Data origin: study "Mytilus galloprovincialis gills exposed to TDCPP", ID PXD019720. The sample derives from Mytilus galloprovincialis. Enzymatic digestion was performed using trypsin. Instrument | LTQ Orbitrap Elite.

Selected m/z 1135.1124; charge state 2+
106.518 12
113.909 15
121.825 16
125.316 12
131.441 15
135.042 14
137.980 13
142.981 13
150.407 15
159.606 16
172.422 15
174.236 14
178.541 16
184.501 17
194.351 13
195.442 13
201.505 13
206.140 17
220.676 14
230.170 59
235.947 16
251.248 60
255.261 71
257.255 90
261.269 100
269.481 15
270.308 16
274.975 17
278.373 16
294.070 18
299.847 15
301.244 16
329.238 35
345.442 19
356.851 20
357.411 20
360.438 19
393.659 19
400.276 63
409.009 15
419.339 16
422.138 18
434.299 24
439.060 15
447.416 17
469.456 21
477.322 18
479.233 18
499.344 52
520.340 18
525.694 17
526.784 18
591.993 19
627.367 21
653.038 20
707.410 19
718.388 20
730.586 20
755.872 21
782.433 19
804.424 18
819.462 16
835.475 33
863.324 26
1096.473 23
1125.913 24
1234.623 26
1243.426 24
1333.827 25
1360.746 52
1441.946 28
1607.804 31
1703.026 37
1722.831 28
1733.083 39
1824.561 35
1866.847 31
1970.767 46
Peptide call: (+229.16)-VAVYSC(+57.02)PLDSLQTETK(+229.16), firm
Molecular formula: C94[13C]8H167N21[15N]2O32S | Calculated mass: 2268.2077 Da | Mass error: +1.1 ppm | Explained intensity: 22% | Cleavages seen: 9 of 15 | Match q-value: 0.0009
Peak identities:
b2 400.28
tag ion 230.17
b3 499.34
y10 1360.75
b1 329.24
y5 835.48
y12 1607.80
b9 1234.62
y4 707.41
y12²⁺ 804.42
y2 477.32
a1 301.24